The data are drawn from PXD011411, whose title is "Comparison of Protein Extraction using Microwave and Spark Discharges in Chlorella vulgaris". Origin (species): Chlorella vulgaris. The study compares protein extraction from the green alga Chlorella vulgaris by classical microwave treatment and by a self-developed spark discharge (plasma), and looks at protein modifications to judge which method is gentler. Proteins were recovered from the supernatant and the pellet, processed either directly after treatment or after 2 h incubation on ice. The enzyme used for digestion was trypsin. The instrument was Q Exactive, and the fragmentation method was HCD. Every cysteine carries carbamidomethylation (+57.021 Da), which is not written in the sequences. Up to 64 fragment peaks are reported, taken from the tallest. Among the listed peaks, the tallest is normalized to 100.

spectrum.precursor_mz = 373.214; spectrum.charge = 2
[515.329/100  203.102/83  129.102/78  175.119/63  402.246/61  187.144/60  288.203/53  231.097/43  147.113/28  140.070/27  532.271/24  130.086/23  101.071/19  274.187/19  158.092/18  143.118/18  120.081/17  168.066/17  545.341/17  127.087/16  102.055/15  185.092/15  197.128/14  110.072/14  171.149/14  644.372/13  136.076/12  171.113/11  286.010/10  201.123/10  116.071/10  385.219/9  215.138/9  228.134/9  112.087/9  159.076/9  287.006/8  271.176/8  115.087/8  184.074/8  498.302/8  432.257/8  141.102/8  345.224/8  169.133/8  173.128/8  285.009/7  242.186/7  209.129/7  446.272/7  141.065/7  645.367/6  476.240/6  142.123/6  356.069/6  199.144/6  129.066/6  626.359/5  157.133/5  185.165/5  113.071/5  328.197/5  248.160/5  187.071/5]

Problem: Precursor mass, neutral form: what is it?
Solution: Neutral mass: 744.413 Da; formula: (m/z − 1.00728) × 2.

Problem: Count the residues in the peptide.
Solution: 7 residues in total.

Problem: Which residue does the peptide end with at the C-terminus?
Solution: Arginine (R).

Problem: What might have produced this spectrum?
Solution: TELGGLR - 0.99

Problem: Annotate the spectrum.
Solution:
imm(E) 102.055
imm(R-NH3) 112.087
int(LG-CO) 143.118
y(1)-NH3 158.092
int(LG) 171.113
y(1) 175.119
a(2) 203.102
int(LGG) 228.134
b(2) 231.097
y(2)-NH3 271.176
y(2) 288.203
y(3)-NH3 328.197
y(3) 345.224
y(4)-NH3 385.219
y(4) 402.246
y(5)-NH3 498.302
y(5) 515.329
y(6)-H2O 626.359
y(6) 644.372